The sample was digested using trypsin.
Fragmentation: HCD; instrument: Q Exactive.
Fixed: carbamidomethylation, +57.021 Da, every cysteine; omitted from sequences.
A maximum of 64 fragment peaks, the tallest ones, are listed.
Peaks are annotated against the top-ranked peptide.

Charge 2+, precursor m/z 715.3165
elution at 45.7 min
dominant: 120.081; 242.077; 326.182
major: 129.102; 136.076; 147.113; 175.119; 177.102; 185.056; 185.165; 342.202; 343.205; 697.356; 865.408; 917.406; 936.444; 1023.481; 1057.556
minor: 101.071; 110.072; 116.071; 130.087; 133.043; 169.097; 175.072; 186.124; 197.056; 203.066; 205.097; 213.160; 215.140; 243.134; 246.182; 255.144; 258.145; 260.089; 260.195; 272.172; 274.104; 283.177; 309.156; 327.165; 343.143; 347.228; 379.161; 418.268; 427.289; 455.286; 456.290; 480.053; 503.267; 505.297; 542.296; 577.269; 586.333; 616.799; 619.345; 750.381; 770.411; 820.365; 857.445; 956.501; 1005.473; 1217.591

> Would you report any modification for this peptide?
Negative.

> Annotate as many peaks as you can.
m/z 147.113: y(1) +K
m/z 246.182: y(2) +V
m/z 347.228: y(3) +T
m/z 418.268: y(4) +A
m/z 505.297: y(5) +S
m/z 619.345: y(6) +N
m/z 750.381: y(7) +M
m/z 865.408: y(8) +D
m/z 936.444: y(9) +A
m/z 1023.481: y(10) +S
m/z 203.066: b(2) +DS
m/z 260.089: b(3) +G
m/z 129.102: y(1)-18
m/z 130.087: y(1)-17
m/z 1005.473: y(10)-18
m/z 577.269: y(11)-17(2+)
m/z 185.056: b(2)-18
m/z 242.077: b(3)-18
m/z 175.072: a(2)
m/z 177.102: GF-28 internal
m/z 205.097: GF internal
m/z 274.104: SAD internal
m/z 379.161: SGFS internal
m/z 120.081: F immonium

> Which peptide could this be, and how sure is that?
DSGFSADMNSATVK
Assignment confidence: confident, 99%
Other possibilities: none

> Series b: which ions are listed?
b2 and b3.

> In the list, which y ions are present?
y1, y2, y3, y4, y5, y6, y7, y8, y9 and y10.